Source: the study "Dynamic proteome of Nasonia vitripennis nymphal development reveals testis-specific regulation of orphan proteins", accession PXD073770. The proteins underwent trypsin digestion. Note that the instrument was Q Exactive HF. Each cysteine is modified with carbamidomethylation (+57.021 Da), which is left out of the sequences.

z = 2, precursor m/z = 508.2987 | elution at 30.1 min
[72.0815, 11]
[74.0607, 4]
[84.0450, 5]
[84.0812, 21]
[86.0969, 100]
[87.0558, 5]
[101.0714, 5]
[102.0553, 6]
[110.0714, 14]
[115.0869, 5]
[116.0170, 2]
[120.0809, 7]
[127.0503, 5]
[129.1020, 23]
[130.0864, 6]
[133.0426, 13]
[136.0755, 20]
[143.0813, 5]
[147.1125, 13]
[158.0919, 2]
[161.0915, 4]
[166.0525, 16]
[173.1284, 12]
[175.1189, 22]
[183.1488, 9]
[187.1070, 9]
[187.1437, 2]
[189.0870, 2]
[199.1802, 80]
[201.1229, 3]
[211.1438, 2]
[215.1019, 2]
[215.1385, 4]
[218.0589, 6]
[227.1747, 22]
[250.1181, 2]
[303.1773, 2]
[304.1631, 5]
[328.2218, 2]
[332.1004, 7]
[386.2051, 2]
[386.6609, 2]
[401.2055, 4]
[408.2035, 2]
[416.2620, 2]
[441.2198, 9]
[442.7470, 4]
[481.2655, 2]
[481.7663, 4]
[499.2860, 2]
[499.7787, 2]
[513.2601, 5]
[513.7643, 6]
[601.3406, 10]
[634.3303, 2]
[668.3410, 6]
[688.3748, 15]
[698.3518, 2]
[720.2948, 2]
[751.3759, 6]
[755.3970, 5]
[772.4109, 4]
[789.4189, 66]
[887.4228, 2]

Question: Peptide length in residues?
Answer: Residues: 9.

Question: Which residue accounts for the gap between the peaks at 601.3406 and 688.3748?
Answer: Measured gap 87.0342 versus residue mass 87.0320: a match to serine (S).

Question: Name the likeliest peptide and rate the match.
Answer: LITSGQLQR [99%]

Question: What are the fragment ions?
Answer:
86.0969  imm(L/I)
199.1802  a2
789.4189  y7
175.1189  y1
227.1747  b2
688.3748  y6
601.3406  y5
84.0450  imm(Q-17)
101.0714  imm(Q)
442.7470  y8-18^2
215.1385  internal IT
74.0607  imm(T)
161.0915  internal TS-28
499.7787  precursor-17^2
303.1773  y2
499.2860  precursor-18^2
189.0870  internal TS
386.2051  y7-18^2
328.2218  b3
416.2620  y3
158.0919  y1-17
187.1437  internal IT-28

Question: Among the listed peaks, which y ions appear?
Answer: y1, y2, y3, y5, y6 and y7.

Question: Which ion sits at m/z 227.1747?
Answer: m/z: 227.1747 | Ion: b2 | Description: the first 2 residues (LI), charge 1+

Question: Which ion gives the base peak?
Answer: At m/z 86.0969 the ion is imm(L/I), which denotes the immonium ion of leucine or isoleucine.